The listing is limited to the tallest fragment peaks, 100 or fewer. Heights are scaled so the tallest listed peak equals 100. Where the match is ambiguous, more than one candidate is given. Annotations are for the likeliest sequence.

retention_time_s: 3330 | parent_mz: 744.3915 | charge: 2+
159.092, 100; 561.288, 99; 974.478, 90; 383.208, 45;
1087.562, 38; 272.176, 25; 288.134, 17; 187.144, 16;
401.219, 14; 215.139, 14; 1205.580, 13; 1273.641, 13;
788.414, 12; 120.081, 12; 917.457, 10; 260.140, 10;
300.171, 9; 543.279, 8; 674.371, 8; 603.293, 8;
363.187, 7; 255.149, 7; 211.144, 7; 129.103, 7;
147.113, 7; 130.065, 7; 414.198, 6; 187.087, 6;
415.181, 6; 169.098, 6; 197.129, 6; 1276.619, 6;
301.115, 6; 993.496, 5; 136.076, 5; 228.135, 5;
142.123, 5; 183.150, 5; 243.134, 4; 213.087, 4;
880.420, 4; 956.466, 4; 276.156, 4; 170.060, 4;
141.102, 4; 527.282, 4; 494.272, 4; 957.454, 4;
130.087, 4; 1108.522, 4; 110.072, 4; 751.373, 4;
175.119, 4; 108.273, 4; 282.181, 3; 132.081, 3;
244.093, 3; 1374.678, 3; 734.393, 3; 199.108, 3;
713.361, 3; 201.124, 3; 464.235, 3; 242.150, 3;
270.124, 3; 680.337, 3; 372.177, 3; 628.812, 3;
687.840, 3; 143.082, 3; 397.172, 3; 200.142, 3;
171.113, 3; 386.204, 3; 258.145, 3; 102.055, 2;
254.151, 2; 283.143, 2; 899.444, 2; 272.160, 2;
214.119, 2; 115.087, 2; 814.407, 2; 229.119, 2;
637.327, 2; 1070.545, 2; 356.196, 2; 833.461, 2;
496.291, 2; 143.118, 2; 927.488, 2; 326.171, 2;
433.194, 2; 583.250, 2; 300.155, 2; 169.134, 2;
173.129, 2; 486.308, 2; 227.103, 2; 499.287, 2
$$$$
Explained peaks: 147.113 y1+, 276.156 y2+, 363.187 y3+, 464.235 y4+, 561.288 y5+, 674.371 y6+, 788.414 y7+, 917.457 y8+, 974.478 y9+, 1087.562 y10+, 1273.641 y11+, 637.327 y11++, 1374.678 y12+, 687.840 y12++, 215.139 b2+, 401.219 b3+, 814.407 b7+, 927.488 b8+, 129.103 y1-H2O+, 130.087 y1-NH3+, 258.145 y2-H2O+, 543.279 y5-H2O+, 899.444 y8-H2O+, 956.466 y9-H2O+, 957.454 y9-NH3+, 1070.545 y10-NH3+, 628.812 y11-NH3++, 197.129 b2-H2O+, 383.208 b3-H2O+, 496.291 b4-H2O+, 187.144 a2+, 143.118 int(LG-CO), 171.113 int(LG), 183.150 int(IP-CO), 199.108 int(PT), 211.144 int(IP), 228.135 int(NI), 244.093 int(EN), 260.140 int(TW-CO), 270.124 int(TW-H2O), 272.176 int(WL-CO), 288.134 int(TW), 300.155 int(LGE), 300.171 int(WL), 301.115 int(GEN), 414.198 int(LGEN), 415.181 int(PTSE), 102.055 immonium E, 159.092 immonium W
Possible sequences: {"ITWLGENIPTSEK": "99%"}
Mods: none
Elemental formula: C67H106N16O22
Monoisotopic mass: 1486.7668 Da
Error: +1.1 ppm
Backbone bonds with an ion: 12 of 12
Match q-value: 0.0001

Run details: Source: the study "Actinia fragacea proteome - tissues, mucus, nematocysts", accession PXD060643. organism=Actinia fragacea. Sample details: extract: SDT buffer protein extract, trypsin digest. The enzyme used for digestion was trypsin. Mass spectrometer Q Exactive HF, fragmentation HCD.